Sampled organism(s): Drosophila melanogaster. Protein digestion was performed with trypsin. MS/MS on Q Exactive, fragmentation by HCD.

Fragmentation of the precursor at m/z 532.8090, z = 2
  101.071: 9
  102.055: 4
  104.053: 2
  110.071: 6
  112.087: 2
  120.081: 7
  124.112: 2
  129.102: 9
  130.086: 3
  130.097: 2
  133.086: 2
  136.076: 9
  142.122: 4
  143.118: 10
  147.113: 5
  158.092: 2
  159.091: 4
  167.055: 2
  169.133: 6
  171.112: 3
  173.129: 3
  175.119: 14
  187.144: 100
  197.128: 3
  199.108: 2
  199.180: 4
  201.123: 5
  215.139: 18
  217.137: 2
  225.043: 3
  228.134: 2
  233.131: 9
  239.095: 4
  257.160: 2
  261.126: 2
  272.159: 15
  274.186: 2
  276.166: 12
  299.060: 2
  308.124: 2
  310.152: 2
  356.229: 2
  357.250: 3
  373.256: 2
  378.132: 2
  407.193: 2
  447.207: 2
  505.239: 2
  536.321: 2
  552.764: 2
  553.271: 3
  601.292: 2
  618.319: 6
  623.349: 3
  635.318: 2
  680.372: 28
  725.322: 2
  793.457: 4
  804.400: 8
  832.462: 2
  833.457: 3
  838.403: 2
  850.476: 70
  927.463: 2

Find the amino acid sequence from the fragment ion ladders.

For the precursor at m/z 532.8090 in charge state 2+, the neutral mass is 1063.603 Da.

y-ion series, C-terminus onward, starting at 19.018 (water plus a proton):
y1 175.119: +156.101 = R
y2 274.186: +99.067 = V
y3 373.256: +99.070 = V
y4 536.321: +163.065 = Y
y5 623.349: +87.028 = S
y6 680.372: +57.023 = G
y7 793.457: +113.085 = L/I
y8 850.476: +57.019 = G
Taking the last y ion from MH+ leaves 214.13 = a gap (could be L/I + T, in either order)

b ions in order from the N-terminus, measured from a proton (1.007):
b2 215.139: +214.132 = a gap (could be L/I + T, in either order)
b3 272.159: +57.020 = G

Reading, N- to C-terminus: <gap 214.132>GLGSYVVR (unresolved stretches are given as masses). Mass does not tell L from I, so L stands for either.

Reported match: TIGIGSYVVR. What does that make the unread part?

214.132: TI, 214.132 by calculation
Whole peptide: calculated 1063.603 Da, measured 1063.603.

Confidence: 0.99
Labelled peaks: y1 (175.119), y2 (274.186), y3 (373.256), y4 (536.321), y5 (623.349), y6 (680.372), y7 (793.457), y8 (850.476), b2 (215.139), b3 (272.159), y1-NH3 (158.092), y2-NH3 (257.160), y3-NH3 (356.229), y8-H2O (832.462), y8-NH3 (833.457), b2-H2O (197.128), a2 (187.144), IG-CO internal (143.118), IG internal (171.112), GIG internal (228.134), GSY internal (308.124), GSYV internal (407.193), imm(R-NH3) (112.087), imm(Y) (136.076)